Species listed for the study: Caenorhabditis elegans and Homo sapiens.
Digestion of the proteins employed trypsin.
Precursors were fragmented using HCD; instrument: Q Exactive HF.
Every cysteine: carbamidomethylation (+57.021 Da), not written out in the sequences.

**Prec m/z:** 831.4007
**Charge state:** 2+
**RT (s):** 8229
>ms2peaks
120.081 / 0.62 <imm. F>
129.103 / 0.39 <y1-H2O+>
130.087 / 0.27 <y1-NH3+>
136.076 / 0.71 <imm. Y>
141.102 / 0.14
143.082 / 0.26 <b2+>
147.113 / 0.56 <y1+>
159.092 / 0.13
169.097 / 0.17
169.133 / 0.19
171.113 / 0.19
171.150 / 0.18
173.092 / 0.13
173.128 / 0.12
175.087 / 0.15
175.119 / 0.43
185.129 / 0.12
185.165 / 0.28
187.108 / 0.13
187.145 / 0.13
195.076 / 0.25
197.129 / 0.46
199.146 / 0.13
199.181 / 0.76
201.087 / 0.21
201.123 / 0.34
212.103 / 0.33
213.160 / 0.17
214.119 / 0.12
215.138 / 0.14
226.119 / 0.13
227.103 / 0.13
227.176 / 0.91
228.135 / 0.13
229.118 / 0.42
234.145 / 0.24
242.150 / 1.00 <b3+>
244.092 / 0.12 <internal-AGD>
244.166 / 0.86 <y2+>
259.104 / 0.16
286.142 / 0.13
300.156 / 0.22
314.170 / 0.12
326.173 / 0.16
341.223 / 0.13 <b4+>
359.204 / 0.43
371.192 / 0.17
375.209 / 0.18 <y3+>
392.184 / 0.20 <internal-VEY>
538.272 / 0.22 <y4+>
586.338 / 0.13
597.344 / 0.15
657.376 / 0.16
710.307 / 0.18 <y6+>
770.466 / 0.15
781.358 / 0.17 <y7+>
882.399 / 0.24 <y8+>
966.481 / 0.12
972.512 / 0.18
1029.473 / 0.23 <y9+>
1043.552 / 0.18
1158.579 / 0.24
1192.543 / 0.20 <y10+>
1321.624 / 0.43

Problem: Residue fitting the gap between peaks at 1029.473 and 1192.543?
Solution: The gap is 163.070, which matches tyrosine (Y), residue mass 163.063.

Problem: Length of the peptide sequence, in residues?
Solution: 15 residues long.

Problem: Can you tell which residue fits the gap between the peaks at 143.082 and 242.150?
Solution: The interval measures 99.068 and matches valine (V), residue mass 99.068.

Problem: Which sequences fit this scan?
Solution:
1) AAVVEYFTAGDYMPK 0.99

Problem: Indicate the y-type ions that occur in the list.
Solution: y1, y2, y3, y4, y6, y7, y8, y9 and y10.